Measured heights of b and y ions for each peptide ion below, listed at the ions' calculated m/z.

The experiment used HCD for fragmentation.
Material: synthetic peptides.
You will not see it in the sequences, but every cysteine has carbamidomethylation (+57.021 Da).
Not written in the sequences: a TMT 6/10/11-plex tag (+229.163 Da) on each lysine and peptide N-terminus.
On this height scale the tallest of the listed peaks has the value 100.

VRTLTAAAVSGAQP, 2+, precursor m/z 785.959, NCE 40
  peak 116.071 21 [y1]
  peak 244.129 5 [y2]
  peak 315.166 2 [y3]
  peak 329.239 3 [b1]
  peak 471.800 48 [b7^2+]
  peak 485.340 3 [b2]
  peak 507.319 100 [b8^2+]
  peak 556.853 42 [b9^2+]
  peak 586.387 4 [b3]
  peak 600.369 25 [b10^2+]
  peak 628.880 29 [b11^2+]
  peak 664.398 8 [b12^2+]
  peak 728.428 3 [b13^2+]
  peak 800.519 2 [b5]
  peak 871.556 5 [b6]
  peak 942.593 14 [b7]
  peak 1013.630 32 [b8]
  peak 1112.699 6 [b9]
  peak 1199.731 3 [b10]
  peak 1256.752 9 [b11]
  peak 1327.790 6 [b12]
  peak 1455.848 1 [b13]

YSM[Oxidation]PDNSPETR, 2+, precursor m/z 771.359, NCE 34
  peak 175.119 27 [y1]
  peak 276.167 88 [y2]
  peak 393.234 38 [b1]
  peak 458.212 1 [y8^2+]
  peak 480.266 25 [b2]
  peak 502.262 15 [y4]
  peak 589.294 7 [y5]
  peak 627.301 24 [b3]
  peak 703.337 100 [y6]
  peak 724.354 12 [b4]
  peak 839.381 28 [b5]
  peak 915.417 31 [y8]
  peak 953.424 5 [b6]
  peak 1040.456 10 [b7]
  peak 1062.452 3 [y9]
  peak 1149.484 5 [y10]
  peak 1266.551 11 [b9]

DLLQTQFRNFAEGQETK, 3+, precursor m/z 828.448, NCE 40
  peak 345.197 79 [b1]
  peak 376.276 100 [y1]
  peak 458.281 50 [b2]
  peak 477.323 30 [y2]
  peak 571.365 44 [b3]
  peak 606.366 18 [y3]
  peak 616.353 10 [b8^2+]
  peak 699.424 41 [b4]
  peak 734.425 8 [y4]
  peak 746.909 3 [b10^2+]
  peak 791.446 34 [y5]
  peak 800.472 17 [b5]
  peak 846.949 9 [b12^2+]
  peak 875.460 4 [b13^2+]
  peak 892.960 5 [y13^2+]
  peak 920.489 15 [y6]
  peak 928.530 17 [b6]
  peak 939.489 7 [b14^2+]
  peak 956.989 6 [y14^2+]
  peak 991.526 15 [y7]
  peak 1004.010 8 [b15^2+]
  peak 1013.531 9 [y15^2+]
  peak 1054.534 5 [b16^2+]
  peak 1070.073 12 [y16^2+]
  peak 1075.599 9 [b7]
  peak 1252.637 9 [y9]

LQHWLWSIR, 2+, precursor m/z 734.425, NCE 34
  peak 175.119 100 [y1]
  peak 288.203 9 [y2]
  peak 343.254 95 [b1]
  peak 375.235 27 [y3]
  peak 397.729 47 [b4^2+]
  peak 454.271 45 [b5^2+]
  peak 471.313 88 [b2]
  peak 499.272 6 [y7^2+]
  peak 547.311 23 [b6^2+]
  peak 561.314 31 [y4]
  peak 590.827 33 [b7^2+]
  peak 608.372 76 [b3]
  peak 674.398 42 [y5]
  peak 794.451 56 [b4]
  peak 860.478 62 [y6]
  peak 907.535 61 [b5]
  peak 997.537 74 [y7]
  peak 1093.615 19 [b6]
  peak 1125.595 75 [y8]
  peak 1180.646 10 [b7]
  peak 1293.731 15 [b8]

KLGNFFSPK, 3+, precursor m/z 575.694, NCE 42
  peak 237.168 12 [y2^2+]
  peak 294.218 17 [b1^2+]
  peak 350.760 10 [b2^2+]
  peak 376.276 51 [y1]
  peak 379.270 13 [b3^2+]
  peak 436.292 58 [b4^2+]
  peak 473.328 100 [y2]
  peak 509.826 30 [b5^2+]
  peak 560.361 37 [y3]
  peak 583.360 14 [b6^2+]
  peak 587.428 15 [b1]
  peak 626.876 11 [b7^2+]
  peak 700.512 2 [b2]
  peak 707.429 15 [y4]
  peak 757.534 3 [b3]
  peak 854.497 4 [y5]
  peak 871.577 14 [b4]
  peak 1018.645 6 [b5]
  peak 1025.562 4 [y7]
  peak 1165.713 3 [b6]
  peak 1252.745 2 [b7]

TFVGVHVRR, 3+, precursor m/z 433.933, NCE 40
  peak 175.119 100 [y1]
  peak 284.177 3 [y4^2+]
  peak 331.220 22 [y2]
  peak 362.222 4 [y6^2+]
  peak 430.288 3 [y3]
  peak 478.286 38 [b2]
  peak 485.290 4 [y8^2+]
  peak 563.340 4 [b8^2+]
  peak 567.347 8 [y4]
  peak 577.355 14 [b3]
  peak 634.376 34 [b4]
  peak 666.416 3 [y5]
  peak 723.437 4 [y6]
  peak 733.445 9 [b5]
  peak 969.574 3 [y8]

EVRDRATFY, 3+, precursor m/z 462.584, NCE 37
  peak 182.081 32 [y1]
  peak 307.695 8 [b3^2+]
  peak 329.150 7 [y2]
  peak 359.213 100 [b1]
  peak 365.208 14 [b4^2+]
  peak 443.259 3 [b5^2+]
  peak 458.281 7 [b2]
  peak 478.777 1 [b6^2+]
  peak 514.270 35 [y8^2+]
  peak 529.301 4 [b7^2+]
  peak 602.835 2 [b8^2+]
  peak 657.336 6 [y5]
  peak 729.409 2 [b4]
  peak 772.362 4 [y6]